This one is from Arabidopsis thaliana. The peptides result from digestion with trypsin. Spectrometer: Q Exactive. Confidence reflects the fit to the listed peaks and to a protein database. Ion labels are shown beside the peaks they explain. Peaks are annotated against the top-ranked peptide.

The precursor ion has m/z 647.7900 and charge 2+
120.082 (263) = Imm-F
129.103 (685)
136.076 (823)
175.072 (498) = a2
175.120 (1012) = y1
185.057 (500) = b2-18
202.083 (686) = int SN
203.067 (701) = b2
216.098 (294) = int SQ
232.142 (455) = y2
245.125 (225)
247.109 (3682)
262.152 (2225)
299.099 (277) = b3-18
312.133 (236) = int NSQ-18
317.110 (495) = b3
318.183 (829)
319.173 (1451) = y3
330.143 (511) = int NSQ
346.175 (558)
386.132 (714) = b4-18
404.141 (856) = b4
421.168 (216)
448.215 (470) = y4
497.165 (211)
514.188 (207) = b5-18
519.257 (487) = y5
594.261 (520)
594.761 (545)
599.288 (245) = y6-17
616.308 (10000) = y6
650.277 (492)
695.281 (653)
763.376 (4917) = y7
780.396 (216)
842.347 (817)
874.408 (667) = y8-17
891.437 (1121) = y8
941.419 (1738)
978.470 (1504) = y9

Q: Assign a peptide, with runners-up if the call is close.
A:
1. DSNSQFPAESGR	99%

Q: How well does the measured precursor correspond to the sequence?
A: That is an error of +5.3 ppm, since the calculated m/z is 647.7866.